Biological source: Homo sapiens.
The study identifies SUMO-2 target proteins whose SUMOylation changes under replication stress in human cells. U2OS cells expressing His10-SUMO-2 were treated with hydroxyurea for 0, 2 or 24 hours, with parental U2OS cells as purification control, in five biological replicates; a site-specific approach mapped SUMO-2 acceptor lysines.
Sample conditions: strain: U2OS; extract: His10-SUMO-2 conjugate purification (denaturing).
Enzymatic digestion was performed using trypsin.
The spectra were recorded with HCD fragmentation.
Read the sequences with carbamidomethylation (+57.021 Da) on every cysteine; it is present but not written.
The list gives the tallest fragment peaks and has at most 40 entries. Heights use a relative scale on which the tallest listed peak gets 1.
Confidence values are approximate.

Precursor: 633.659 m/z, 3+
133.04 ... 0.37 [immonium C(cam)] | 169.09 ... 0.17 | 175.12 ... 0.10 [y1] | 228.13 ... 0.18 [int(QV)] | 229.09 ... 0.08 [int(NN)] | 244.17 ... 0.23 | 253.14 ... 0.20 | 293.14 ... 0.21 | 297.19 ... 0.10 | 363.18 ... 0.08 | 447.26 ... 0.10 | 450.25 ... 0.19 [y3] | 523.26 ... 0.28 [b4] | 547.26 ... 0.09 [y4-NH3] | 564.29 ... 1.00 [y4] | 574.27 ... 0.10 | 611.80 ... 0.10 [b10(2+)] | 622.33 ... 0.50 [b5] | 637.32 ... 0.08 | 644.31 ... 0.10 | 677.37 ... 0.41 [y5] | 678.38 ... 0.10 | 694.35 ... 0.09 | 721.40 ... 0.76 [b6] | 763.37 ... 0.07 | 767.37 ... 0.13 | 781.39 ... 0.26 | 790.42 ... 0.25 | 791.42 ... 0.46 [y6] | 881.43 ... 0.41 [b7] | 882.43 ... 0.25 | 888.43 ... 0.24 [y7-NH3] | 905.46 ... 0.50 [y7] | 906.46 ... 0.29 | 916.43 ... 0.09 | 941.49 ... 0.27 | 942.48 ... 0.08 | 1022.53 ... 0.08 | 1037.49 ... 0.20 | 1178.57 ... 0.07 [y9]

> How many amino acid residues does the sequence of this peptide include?
A total of 15 residues.

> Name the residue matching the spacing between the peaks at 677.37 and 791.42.
The step is 114.05; asparagine (N) has residue mass 114.04 and matches it.

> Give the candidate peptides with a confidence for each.
1) [+43.0058]-LTHQVVCINNINFQR (prob. 0.99)

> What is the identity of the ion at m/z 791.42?
Ion y6 is the peak at m/z 791.42: the last 6 residues (NINFQR), charge 1+.